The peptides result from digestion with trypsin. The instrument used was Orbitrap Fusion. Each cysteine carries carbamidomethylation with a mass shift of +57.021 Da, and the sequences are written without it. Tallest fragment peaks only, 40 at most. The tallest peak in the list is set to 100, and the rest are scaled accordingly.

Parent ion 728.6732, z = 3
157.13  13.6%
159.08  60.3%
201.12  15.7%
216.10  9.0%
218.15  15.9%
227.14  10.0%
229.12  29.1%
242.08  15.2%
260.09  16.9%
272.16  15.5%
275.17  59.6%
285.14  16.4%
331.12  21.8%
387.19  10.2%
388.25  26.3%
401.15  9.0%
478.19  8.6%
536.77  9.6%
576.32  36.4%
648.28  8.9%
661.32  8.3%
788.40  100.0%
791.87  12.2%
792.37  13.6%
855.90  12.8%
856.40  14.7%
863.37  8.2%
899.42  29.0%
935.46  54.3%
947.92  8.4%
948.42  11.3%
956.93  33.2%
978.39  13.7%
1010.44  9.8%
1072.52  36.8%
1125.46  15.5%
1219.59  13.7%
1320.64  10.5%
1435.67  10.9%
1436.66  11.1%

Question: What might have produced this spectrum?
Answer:
1. SAIDSGAFDTFHFPDGMIGAK (prob. 99%)

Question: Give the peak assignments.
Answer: 218.15 is y2; 275.17 is y3; 388.25 is y4; 576.32 is y6; 788.40 is y8; 935.46 is y9; 1072.52 is y10; 536.77 is y10++; 1219.59 is y11; 1320.64 is y12; 1435.67 is y13; 791.87 is y14++; 855.90 is y16++; 899.42 is y17++; 956.93 is y18++; 159.08 is b2; 272.16 is b3; 387.19 is b4; 201.12 is y2-NH3; 947.92 is y18-H2O++; 948.42 is y18-NH3++; 216.10 is SGA internal; 229.12 is ID internal; 242.08 is DSG-H2O internal; 260.09 is DSG internal; 285.14 is FH internal; 331.12 is DSGA internal; 401.15 is PDGM internal; 792.37 is y14++ M+1; 856.40 is y16++ M+1; 1436.66 is y13 M+1

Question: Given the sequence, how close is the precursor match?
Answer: Using the theoretical m/z of 728.6737, one obtains an error of -0.7 ppm.

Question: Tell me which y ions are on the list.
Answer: y2, y3, y4, y6, y8, y9, y10, y11, y12, y13, y14, y16, y17 and y18.

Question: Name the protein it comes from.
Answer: Branched-chain amino acid ABC transporter, periplasmic substrate-binding protein (SPO1939, Q5LS31, Ruegeria pomeroyi), residues 241 to 261.